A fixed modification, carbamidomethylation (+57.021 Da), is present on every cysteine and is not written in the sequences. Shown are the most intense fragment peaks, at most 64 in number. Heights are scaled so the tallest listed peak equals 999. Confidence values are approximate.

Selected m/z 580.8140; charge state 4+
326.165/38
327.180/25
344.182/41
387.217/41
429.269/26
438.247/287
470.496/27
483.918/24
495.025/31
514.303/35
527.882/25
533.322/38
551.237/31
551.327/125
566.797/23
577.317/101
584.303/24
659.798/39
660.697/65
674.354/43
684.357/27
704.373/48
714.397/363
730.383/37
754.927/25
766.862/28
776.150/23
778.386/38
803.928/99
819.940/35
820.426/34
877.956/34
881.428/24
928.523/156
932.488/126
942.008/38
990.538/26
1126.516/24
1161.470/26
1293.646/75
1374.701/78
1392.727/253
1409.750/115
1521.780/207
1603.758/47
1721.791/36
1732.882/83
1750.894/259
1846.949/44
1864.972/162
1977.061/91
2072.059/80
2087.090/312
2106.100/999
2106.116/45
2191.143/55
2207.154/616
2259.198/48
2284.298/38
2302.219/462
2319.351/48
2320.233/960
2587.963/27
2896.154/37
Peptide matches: {"LTEIINTQHENVK(hib)YLPGHK": "90%"}
Modifications: hydroxyisobutyrylation on K13 | Monoisotopic mass: 2319.2223 Da | Error: +2.0 ppm | Explained intensity: 68% | Protein match: Glycerol-3-phosphate dehydrogenase [NAD(+)], cytoplasmic (Gpd1, P13707) | Organism: Mus musculus | Measured neutral mass: 2319.227 Da
Fragment matches: y(4) = 438.247, y(5) +L = 551.327, y(6) +Y = 714.397, y(7) +K(hib) = 928.523, y(8)++ +V = 514.303, y(11)++ +HEN = 704.373, y(14) +NTQ = 1750.894, y(14)+++ = 584.303, y(15)++ +I = 932.488, y(16) +I = 1977.061, y(17) +E = 2106.100, y(18) +T = 2207.154, b(3) +LTE = 344.182, b(11) = 1293.646, b(12) +V = 1392.727, b(13)++ +K(hib) = 803.928, b(15)++ +YL = 942.008, b(16)++ +P = 990.538, b(16)+++ = 660.697, y(14)-H2O = 1732.882, y(15)-NH3 = 1846.949, b(12)-H2O = 1374.701, b(15)-H2O = 1864.972, prec = 2320.233

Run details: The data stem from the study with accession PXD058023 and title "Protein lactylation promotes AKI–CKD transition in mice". The sample was taken from Mus musculus. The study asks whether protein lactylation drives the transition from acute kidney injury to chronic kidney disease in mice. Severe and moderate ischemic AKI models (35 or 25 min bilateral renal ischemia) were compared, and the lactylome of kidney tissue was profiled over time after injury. Protein digestion was performed with trypsin. Tandem mass spectra were obtained on timsTOF Pro. Note that fragments of known charge are reported as if singly charged.